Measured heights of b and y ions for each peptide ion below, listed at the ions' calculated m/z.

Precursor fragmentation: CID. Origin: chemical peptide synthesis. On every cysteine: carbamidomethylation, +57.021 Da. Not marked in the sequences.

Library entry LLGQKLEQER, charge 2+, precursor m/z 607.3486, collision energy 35
175.119	2	y1+
227.175	10	b2+
284.197	2	b3+
304.162	3	y2+
327.221	1	b6++
401.725	7	y6++
412.255	8	b4+
432.220	17	y3+
465.754	2	y7++
494.265	100	y8++
520.293	1	b9++
540.350	6	b5+
550.807	44	y9++
561.263	36	y4+
653.434	10	b6+
674.347	65	y5+
782.477	11	b7+
802.442	44	y6+
910.536	3	b8+
930.500	4	y7+
987.522	40	y8+
1039.578	9	b9+
1100.606	1	y9+

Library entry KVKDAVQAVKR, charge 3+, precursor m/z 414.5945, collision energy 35
175.119	17	y1+
201.645	4	y3++
228.171	8	b2+
236.150	6	b4++
237.163	11	y4++
301.193	18	y5++
303.214	18	y2+
321.203	15	b6++
350.727	6	y6++
356.266	6	b3+
385.232	7	b7++
386.245	32	y7++
402.282	37	y3+
443.759	31	y8++
470.285	2	b9++
471.293	7	b4+
473.319	72	y4+
507.806	91	y9++
534.332	7	b10++
542.330	8	b5+
557.341	100	y10++
601.378	38	y5+
641.398	13	b6+
700.446	2	y6+
769.457	1	b7+
771.484	4	y7+
840.494	2	b8+
886.510	6	y8+
939.562	3	b9+

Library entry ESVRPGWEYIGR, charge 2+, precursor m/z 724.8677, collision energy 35
217.082	1	b2+
232.140	2	y2+
313.666	2	b6++
316.150	1	b3+
345.224	3	y3+
412.208	3	y6++
471.227	2	b8++
472.251	21	b4+
489.246	10	y8++
508.288	36	y4+
552.759	5	b9++
567.296	8	y9++
569.304	3	b5+
609.301	5	b10++
616.830	10	y10++
626.326	5	b6+
637.330	11	y5+
660.346	95	y11++
812.405	6	b7+
823.410	5	y6+
880.431	5	y7+
941.448	30	b8+
977.484	100	y8+
1104.511	10	b9+
1133.585	1	y9+
1217.595	8	b10+
1232.653	1	y10+
1274.616	12	b11+
1319.686	1	y11+

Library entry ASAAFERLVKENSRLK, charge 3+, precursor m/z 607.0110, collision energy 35
230.114	4	b3+
252.169	1	y4++
260.197	2	y2+
301.151	4	b4+
309.190	2	y5++
367.185	3	b7++
373.711	6	y6++
416.298	3	y3+
423.727	4	b8++
437.759	20	y7++
448.219	3	b5+
473.261	4	b9++
487.293	7	y8++
503.330	10	y4+
537.309	8	b10++
577.262	20	b6+
601.830	1	b11++
617.373	25	y5+
621.886	32	y10++
658.852	7	b12++
686.407	35	y11++
702.367	4	b13++
733.363	10	b7+
746.416	47	y6+
759.941	68	y12++
780.418	15	b14++
795.460	100	y13++
830.978	60	y14++
836.960	19	b15++
846.447	38	b8+
874.494	55	y15++
874.510	55	y7+
945.515	30	b9+
973.579	3	y8+
1073.610	6	b10+
1086.663	2	y9+
1202.653	1	b11+
1242.764	1	y10+

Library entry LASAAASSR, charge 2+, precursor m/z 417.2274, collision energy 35
175.119	34	y1+
185.128	39	b2+
246.132	1	y5++
262.151	8	y2+
272.160	11	b3+
325.167	39	y7++
343.198	12	b4+
349.183	25	y3+
414.235	1	b5+
420.220	1	y4+
485.272	13	b6+
491.257	45	y5+
562.294	16	y6+
572.304	4	b7+
649.326	100	y7+
659.336	2	b8+
720.363	6	y8+

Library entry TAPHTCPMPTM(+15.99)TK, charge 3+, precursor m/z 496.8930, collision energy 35
147.113	1	y1+
173.092	7	b2+
198.102	1	y3++
204.106	1	b4++
248.160	1	y2+
254.629	1	b5++
270.145	1	b3+
297.152	11	y5++
334.645	2	b6++
362.672	1	y6++
383.171	12	b7++
395.196	1	y3+
407.204	1	b4+
411.198	71	y7++
448.691	71	b8++
491.214	5	y8++
497.218	1	b9++
508.251	1	b5+
541.738	2	y9++
547.742	1	b10++
593.296	100	y5+
610.267	1	y10++
658.793	93	y11++
668.282	7	b6+
671.783	1	b12++
694.312	1	y12++
724.337	2	y6+
765.335	1	b7+
821.390	2	y7+
896.375	4	b8+
1082.468	1	y9+

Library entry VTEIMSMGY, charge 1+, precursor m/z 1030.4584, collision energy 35
330.166	2	b3+
370.143	4	y3+
443.250	15	b4+
457.175	7	y4+
574.291	32	b5+
588.216	26	y5+
661.323	46	b6+
701.300	15	y6+
792.363	97	b7+
830.342	13	y7+
849.384	100	b8+
931.390	2	y8+

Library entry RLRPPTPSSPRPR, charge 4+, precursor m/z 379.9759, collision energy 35
143.429	3	y3+++
175.119	24	y1+
175.120	24	b4+++
207.471	8	b5+++
213.650	17	b3++
233.801	3	y6+++
241.154	5	b6+++
262.177	4	b4++
263.166	18	y4++
266.152	11	y7+++
270.192	14	b2+
272.172	38	y2+
273.505	6	b7+++
302.515	5	b8+++
306.682	10	y5++
310.703	9	b5++
331.526	6	b9+++
350.198	20	y6++
361.227	94	b6++
363.877	43	b10+++
364.537	92	y10+++
398.725	100	y7++
409.753	43	b7++
415.911	23	b11+++
426.294	21	b3+
428.273	13	y3+
448.262	83	b12+++
449.249	26	y8++
453.269	61	b8++
454.265	60	y12+++
496.785	45	b9++
497.775	48	y9++
523.346	6	b4+
525.326	11	y4+
545.312	3	b10++
546.301	34	y10++
612.358	5	y5+
620.399	3	b5+
623.362	1	b11++
624.352	2	y11++
699.390	3	y6+
721.447	1	b6+
796.442	2	y7+
818.500	1	b7+
897.490	1	y8+
905.532	1	b8+
992.564	1	b9+
994.543	1	y9+

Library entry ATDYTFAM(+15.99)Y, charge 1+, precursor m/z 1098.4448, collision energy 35
329.117	6	y2+
400.154	8	y3+
451.182	1	b4+
547.222	27	y4+
552.230	3	b5+
648.270	34	y5+
699.298	31	b6+
770.336	50	b7+
811.333	16	y6+
917.371	100	b8+
926.360	11	y7+
1027.408	1	y8+

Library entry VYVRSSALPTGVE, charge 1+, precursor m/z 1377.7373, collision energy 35
405.198	1	y4+
502.251	17	y5+
518.309	17	b4+
605.341	5	b5+
615.335	8	y6+
692.373	7	b6+
763.410	21	b7+
773.404	1	y8+
860.436	3	y9+
876.494	41	b8+
973.547	3	b9+
1016.537	14	y10+
1074.594	10	b10+
1115.605	26	y11+
1131.616	35	b11+
1230.684	100	b12+
1278.669	5	y12+